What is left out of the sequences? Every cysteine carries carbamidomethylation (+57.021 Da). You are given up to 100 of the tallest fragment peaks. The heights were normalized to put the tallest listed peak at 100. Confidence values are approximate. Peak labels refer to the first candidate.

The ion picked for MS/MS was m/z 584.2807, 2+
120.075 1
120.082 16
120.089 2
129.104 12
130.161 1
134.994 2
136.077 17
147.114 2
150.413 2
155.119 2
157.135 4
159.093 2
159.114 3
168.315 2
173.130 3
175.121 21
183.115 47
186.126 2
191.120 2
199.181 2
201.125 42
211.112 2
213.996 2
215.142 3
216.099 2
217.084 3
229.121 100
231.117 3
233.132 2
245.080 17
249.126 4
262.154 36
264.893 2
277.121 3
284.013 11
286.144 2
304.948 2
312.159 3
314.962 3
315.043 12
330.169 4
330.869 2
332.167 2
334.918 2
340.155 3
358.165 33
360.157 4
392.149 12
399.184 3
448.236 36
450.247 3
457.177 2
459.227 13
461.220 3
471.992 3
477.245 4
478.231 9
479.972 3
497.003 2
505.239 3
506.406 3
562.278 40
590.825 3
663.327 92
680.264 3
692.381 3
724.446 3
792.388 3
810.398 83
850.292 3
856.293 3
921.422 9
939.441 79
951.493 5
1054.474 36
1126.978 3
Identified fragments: {"175.121": "y1 +R", "262.154": "y2 +S", "448.236": "y3 +W", "562.278": "y4 +N", "663.327": "y5 +T", "332.167": "y5++", "810.398": "y6 +F", "939.441": "y7 +E", "1054.474": "y8 +D", "229.121": "b2 +LD", "358.165": "b3 +E", "505.239": "b4 +F", "792.388": "y6-H2O", "921.422": "y7-H2O", "461.220": "y7-H2O++", "211.112": "b2-H2O", "340.155": "b3-H2O", "201.125": "a2", "330.169": "a3", "216.099": "internal-TN", "217.084": "internal-DE-CO", "231.117": "internal-FT-H2O", "245.080": "internal-DE", "249.126": "internal-FT", "277.121": "internal-EF", "392.149": "internal-DEF", "120.082": "Imm-F", "159.093": "Imm-W"}
Suggested sequence: LDEFTNWSR
Probability correct: 99%
PTMs: none
Molecular formula: C52H74N14O17
Explained intensity: 75%
Backbone bonds with an ion: 8 of 8
Source protein: Protein mono-ADP-ribosyltransferase PARP15 (PARP15, Q460N3)
Position in protein: 260-268
Protein's organism: Homo sapiens

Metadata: The sample was taken from Homo sapiens. Fragmented using HCD.